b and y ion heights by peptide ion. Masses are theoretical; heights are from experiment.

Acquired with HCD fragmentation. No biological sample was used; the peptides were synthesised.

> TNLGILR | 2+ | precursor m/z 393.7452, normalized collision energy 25
- 175.119: 0.11 y1
- 216.098: 0.71 b2
- 286.200: 0.03 y5^2+
- 288.203: 0.24 y2
- 329.182: 0.06 b3
- 386.203: 0.01 b4
- 401.287: 0.25 y3
- 458.309: 1.00 y4
- 571.393: 0.93 y5
- 685.436: 0.14 y6

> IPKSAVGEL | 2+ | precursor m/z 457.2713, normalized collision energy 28
- 132.102: 0.49 y1
- 211.144: 0.06 b2
- 261.145: 0.03 y2
- 318.166: 0.05 y3
- 327.203: 0.01 b7^2+
- 339.239: 0.02 b3
- 391.724: 0.19 b8^2+
- 400.729: 0.70 y8^2+
- 417.234: 0.02 y4
- 426.271: 0.01 b4
- 488.271: 0.01 y5
- 497.308: 0.05 b5
- 575.304: 0.03 y6
- 596.377: 0.21 b6
- 653.398: 0.18 b7
- 703.398: 0.18 y7
- 782.441: 0.61 b8
- 800.451: 1.00 y8

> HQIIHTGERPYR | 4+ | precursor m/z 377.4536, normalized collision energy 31
- 175.119: 0.19 y1
- 218.121: 0.03 y3^2+
- 266.125: 0.38 b2
- 296.172: 0.10 y4^2+
- 315.180: 0.07 b5^2+
- 338.182: 0.05 y2
- 339.174: 0.20 y8^3+
- 358.193: 0.04 b9^3+
- 360.693: 0.02 y5^2+
- 365.703: 0.02 b6^2+
- 376.868: 0.02 y9^3+
- 379.209: 0.46 b3
- 389.204: 0.30 y6^2+
- 394.214: 0.01 b7^2+
- 435.235: 0.31 y3
- 439.728: 1.00 y7^2+
- 444.898: 0.02 b11^3+
- 457.249: 0.03 y11^3+
- 458.735: 0.01 b8^2+
- 492.293: 0.25 b4
- 508.257: 0.54 y8^2+
- 564.799: 0.19 y9^2+
- 591.336: 0.01 y4
- 629.352: 0.01 b5
- 777.400: 0.02 y6
- 878.448: 0.01 y7

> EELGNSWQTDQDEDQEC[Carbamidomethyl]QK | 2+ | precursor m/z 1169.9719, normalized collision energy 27
- 147.113: 0.04 y1
- 259.092: 0.13 b2
- 275.171: 0.03 y2
- 372.177: 0.07 b3
- 435.202: 0.36 y3
- 543.241: 0.06 b5
- 564.245: 0.28 y4
- 630.273: 0.16 b6
- 692.303: 0.25 y5
- 807.330: 0.23 y6
- 816.352: 0.05 b7
- 855.339: 0.12 y13^2+
- 936.373: 0.23 y7
- 944.411: 0.16 b8
- 984.387: 0.17 y16^2+
- 1040.929: 0.32 y17^2+
- 1051.400: 0.38 y8
- 1179.458: 0.26 y9
- 1294.485: 0.51 y10
- 1395.533: 1.00 y11
- 1523.591: 0.46 y12
- 1709.671: 0.25 y13
- 1796.703: 0.21 y14

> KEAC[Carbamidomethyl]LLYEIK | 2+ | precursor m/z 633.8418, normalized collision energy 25
- 147.113: 0.49 y1
- 258.145: 0.11 b2
- 260.197: 1.00 y2
- 329.182: 0.10 b3
- 358.194: 0.02 b6^2+
- 389.239: 0.13 y3
- 439.726: 0.05 b7^2+
- 469.754: 0.01 y7^2+
- 489.213: 0.05 b4
- 504.247: 0.09 b8^2+
- 505.273: 0.01 y8^2+
- 552.303: 0.25 y4
- 560.789: 0.03 b9^2+
- 569.794: 0.01 y9^2+
- 602.297: 0.11 b5
- 665.387: 0.19 y5
- 715.381: 0.22 b6
- 778.471: 0.13 y6
- 878.444: 0.14 b7
- 938.502: 0.18 y7
- 1007.487: 0.77 b8
- 1009.539: 0.67 y8
- 1120.571: 0.33 b9
- 1138.581: 0.69 y9

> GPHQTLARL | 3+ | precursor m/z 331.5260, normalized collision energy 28
- 132.102: 0.01 y1
- 155.081: 0.01 b2
- 210.603: 0.01 b4^2+
- 236.666: 0.01 y4^2+
- 261.127: 0.02 b5^2+
- 288.203: 0.07 y2
- 292.140: 0.06 b3
- 359.240: 1.00 y3
- 419.748: 0.04 y7^2+
- 420.199: 0.04 b4
- 468.275: 0.01 y8^2+
- 472.324: 0.26 y4
- 521.247: 0.08 b5
- 573.372: 0.04 y5
- 701.430: 0.04 y6

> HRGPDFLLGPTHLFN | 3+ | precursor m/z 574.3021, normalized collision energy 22
- 133.061: 0.11 y1
- 280.129: 0.10 y2
- 282.138: 0.15 b5^2+
- 355.672: 0.13 b6^2+
- 364.690: 0.09 y6^2+
- 393.201: 0.21 y7^2+
- 412.214: 0.90 b7^2+
- 449.743: 0.20 y8^2+
- 468.756: 1.00 b8^2+
- 497.267: 0.52 b9^2+
- 506.285: 0.09 y9^2+
- 530.272: 0.25 y4
- 545.793: 0.09 b10^2+
- 596.317: 0.02 b11^2+
- 664.847: 0.07 b12^2+
- 710.337: 0.10 b6
- 721.389: 0.24 b13^2+
- 728.373: 0.27 y6
- 785.394: 0.73 y7
- 794.923: 0.27 b14^2+
- 823.421: 0.27 b7
- 898.478: 0.30 y8
- 936.505: 0.07 b8
- 993.526: 0.03 b9
- 1158.631: 0.03 y10

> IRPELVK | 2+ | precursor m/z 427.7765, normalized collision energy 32
- 147.113: 0.58 y1
- 246.181: 0.13 y2
- 248.648: 0.03 b4^2+
- 270.192: 0.11 b2
- 293.184: 0.01 y5^2+
- 305.190: 0.04 b5^2+
- 354.724: 0.01 b6^2+
- 359.265: 0.04 y3
- 367.245: 0.01 b3
- 371.235: 0.01 y6^2+
- 488.308: 0.01 y4
- 496.288: 0.56 b4
- 585.361: 0.10 y5
- 609.372: 1.00 b5
- 708.440: 0.48 b6
- 741.462: 0.01 y6